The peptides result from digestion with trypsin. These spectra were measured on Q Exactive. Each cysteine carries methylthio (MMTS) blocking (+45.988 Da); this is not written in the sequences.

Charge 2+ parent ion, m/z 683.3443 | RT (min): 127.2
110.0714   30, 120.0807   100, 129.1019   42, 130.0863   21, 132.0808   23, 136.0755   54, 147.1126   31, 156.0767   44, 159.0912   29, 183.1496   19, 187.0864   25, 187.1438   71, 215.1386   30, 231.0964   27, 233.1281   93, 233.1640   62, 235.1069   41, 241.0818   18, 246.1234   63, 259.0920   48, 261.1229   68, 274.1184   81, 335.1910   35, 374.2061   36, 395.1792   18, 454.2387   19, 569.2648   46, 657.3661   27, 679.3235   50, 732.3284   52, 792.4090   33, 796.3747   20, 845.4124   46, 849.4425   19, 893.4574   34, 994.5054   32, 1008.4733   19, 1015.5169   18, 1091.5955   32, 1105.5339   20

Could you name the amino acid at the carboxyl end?
The residue is lysine (K).

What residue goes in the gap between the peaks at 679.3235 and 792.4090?
The step is 113.0855; leucine or isoleucine (L/I) has residue mass 113.0841 and matches it.

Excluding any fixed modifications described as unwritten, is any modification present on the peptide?
No, none to report.

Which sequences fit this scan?
EELTTLGNICVK
Match probability: 99%

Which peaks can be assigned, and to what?
147.1126: y1 | 395.1792: y3 | 679.3235: y6 | 792.4090: y7 | 893.4574: y8 | 994.5054: y9 | 259.0920: b2 | 129.1019: y1-H2O | 130.0863: y1-NH3 | 241.0818: b2-H2O | 231.0964: a2

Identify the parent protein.
Probable kynurenine--oxoglutarate transaminase BNA3 (BNA3, P47039), residues 218 to 229.